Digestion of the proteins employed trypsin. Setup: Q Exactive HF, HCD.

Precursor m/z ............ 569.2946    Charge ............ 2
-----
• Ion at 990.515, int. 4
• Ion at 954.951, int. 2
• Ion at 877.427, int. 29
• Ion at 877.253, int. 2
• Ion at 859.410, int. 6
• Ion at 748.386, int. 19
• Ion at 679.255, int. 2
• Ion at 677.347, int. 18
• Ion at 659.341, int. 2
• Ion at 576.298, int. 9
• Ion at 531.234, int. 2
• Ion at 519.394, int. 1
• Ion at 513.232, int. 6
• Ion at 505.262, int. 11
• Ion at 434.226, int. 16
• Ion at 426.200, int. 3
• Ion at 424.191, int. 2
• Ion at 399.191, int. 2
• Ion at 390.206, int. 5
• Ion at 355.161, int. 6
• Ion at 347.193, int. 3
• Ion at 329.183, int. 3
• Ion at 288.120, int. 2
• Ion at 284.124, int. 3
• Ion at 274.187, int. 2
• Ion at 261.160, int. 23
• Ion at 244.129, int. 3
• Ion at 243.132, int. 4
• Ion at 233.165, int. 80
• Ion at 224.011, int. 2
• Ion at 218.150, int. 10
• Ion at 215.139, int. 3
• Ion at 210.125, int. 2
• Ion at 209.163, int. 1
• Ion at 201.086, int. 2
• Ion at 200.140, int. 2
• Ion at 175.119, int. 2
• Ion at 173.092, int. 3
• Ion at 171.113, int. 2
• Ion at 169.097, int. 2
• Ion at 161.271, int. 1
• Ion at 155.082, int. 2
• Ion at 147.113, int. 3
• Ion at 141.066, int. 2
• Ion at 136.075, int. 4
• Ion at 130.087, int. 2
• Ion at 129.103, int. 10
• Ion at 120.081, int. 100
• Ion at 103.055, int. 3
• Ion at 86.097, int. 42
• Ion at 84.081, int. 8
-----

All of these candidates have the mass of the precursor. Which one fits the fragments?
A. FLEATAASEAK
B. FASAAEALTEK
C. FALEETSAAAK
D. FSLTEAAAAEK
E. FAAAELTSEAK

A = FLEATAASEAK. Ion types: b and y; matched: 12 for A, 2 for B, 4 for C, 3 for D and 5 for E.

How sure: 0.99
Marked peaks: 147.113 [y(1)], 218.150 [y(2)], 347.193 [y(3)], 434.226 [y(4)], 505.262 [y(5)], 576.298 [y(6)], 677.347 [y(7)], 748.386 [y(8)], 877.427 [y(9)], 990.515 [y(10)], 261.160 [b(2)], 390.206 [b(3)], 129.103 [y(1)-H2O], 130.087 [y(1)-NH3], 200.140 [y(2)-H2O], 329.183 [y(3)-H2O], 244.129 [y(5)-H2O²⁺], 659.341 [y(7)-H2O], 859.410 [y(9)-H2O], 233.165 [a(2)], 155.082 [internal AT-H2O], 173.092 [internal AT], 201.086 [internal EA], 215.139 [internal LE-CO], 243.132 [internal LE], 288.120 [internal ASE], 84.081 [imm(K-NH3)], 86.097 [imm(L/I)], 120.081 [imm(F)]